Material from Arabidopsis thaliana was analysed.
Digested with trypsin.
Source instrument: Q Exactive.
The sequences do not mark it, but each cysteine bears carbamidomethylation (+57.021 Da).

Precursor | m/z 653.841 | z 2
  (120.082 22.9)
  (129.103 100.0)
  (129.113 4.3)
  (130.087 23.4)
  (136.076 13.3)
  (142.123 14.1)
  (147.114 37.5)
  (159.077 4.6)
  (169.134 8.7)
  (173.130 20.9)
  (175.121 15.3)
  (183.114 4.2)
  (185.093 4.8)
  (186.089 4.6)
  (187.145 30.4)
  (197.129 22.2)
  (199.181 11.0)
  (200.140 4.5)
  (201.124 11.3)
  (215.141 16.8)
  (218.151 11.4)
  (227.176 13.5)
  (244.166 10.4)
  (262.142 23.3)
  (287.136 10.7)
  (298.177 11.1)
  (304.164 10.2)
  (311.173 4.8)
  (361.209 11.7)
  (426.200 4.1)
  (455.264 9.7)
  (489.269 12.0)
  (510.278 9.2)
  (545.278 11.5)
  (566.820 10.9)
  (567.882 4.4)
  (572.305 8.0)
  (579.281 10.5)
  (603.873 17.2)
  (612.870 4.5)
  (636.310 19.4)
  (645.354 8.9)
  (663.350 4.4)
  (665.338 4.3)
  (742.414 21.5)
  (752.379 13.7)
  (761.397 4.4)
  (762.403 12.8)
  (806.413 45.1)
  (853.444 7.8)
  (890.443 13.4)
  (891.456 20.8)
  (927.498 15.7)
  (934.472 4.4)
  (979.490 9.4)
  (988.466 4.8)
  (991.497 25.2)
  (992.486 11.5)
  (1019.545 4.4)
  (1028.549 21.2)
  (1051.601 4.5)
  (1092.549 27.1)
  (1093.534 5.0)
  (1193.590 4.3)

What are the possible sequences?
LTTGQGLM[Oxidation]QVDK
Confidence in the match: 99%

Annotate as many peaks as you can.
129.103,y1-H2O
130.087,y1-NH3
147.114,y1
187.145,a2
197.129,b2-H2O
215.141,b2
262.142,y2
287.136,internal TGQ
298.177,b3-H2O
361.209,y3
489.269,y4
572.305,y5-CH4SO
636.310,y5
742.414,y7-CH4SO
806.413,y7
927.498,y9-CH4SO
934.472,y8
991.497,y9
1028.549,y10-CH4SO
1092.549,y10
1193.590,y11

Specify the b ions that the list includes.
b2.

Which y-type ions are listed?
y1, y2, y3, y4, y5, y7, y8, y9, y10 and y11.

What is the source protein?
Tripeptidyl-peptidase 2 (TPP2, F4JVN6), residues 606 to 617 (not unique: other genes encoding it, 3).